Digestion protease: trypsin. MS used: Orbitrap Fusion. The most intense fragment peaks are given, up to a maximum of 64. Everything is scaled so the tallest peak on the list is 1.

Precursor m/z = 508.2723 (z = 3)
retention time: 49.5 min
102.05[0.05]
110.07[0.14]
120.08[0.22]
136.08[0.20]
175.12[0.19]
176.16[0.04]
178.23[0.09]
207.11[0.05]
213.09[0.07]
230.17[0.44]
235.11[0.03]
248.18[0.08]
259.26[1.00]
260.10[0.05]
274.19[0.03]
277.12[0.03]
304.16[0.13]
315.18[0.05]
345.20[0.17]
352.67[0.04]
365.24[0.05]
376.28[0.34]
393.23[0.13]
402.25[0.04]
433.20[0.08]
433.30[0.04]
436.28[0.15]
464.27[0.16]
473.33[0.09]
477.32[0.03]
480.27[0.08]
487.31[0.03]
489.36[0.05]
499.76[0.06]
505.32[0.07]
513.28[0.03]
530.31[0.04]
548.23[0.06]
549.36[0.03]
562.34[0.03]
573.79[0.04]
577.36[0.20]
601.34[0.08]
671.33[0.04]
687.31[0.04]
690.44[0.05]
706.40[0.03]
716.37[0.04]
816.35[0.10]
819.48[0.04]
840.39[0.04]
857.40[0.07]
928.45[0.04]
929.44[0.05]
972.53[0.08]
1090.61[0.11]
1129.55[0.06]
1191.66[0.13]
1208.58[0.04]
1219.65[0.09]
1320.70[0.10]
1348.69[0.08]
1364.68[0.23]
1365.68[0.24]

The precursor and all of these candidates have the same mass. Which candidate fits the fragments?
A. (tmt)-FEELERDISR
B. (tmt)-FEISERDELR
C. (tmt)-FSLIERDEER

Select C ((tmt)-FSLIERDEER). Number of matched b and y ions: 3 for A, 4 for B and 13 for C.

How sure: 99%
Assignments: [(230.17, "cleaved tag"), (120.08, "imm. F"), (577.36, "b3"), (175.12, "y1"), (464.27, "b2"), (436.28, "a2"), (1191.66, "a8"), (304.16, "y2"), (1090.61, "b7"), (816.35, "y6-NH3"), (1320.70, "a9"), (1219.65, "b8"), (1348.69, "b9"), (433.20, "y3"), (548.23, "y4"), (1129.55, "y9-NH3"), (929.44, "y7-NH3"), (102.05, "imm. E"), (690.44, "b4"), (352.67, "y5^2"), (819.48, "b5"), (687.31, "y5-NH3"), (573.79, "y9^2"), (928.45, "y7-H2O"), (549.36, "a3")]